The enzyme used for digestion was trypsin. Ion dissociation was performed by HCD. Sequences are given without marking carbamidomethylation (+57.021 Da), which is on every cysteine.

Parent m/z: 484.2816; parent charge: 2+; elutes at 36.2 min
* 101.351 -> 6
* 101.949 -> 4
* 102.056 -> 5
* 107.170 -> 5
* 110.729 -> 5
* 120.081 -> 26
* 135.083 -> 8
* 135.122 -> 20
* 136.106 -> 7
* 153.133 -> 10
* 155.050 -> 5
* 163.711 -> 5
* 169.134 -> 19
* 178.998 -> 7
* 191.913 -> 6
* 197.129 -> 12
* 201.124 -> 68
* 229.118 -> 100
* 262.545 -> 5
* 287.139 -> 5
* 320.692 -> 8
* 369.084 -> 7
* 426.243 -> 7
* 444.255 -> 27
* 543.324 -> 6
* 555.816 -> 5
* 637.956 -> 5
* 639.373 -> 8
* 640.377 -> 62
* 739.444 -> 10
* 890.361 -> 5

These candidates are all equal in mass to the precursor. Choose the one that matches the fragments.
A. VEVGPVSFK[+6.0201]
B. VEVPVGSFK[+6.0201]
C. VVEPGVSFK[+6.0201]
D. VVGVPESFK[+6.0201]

B fits best.

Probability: 99%
Fragment annotation: {"153.133": "y1", "444.255": "y4", "543.324": "y5", "640.377": "y6", "320.692": "y6^2+", "739.444": "y7", "229.118": "b2", "135.122": "y1-H2O", "136.106": "y1-NH3", "426.243": "y4-H2O", "201.124": "a2", "169.134": "int VP-CO", "197.129": "int VP", "102.056": "imm E", "120.081": "imm F"}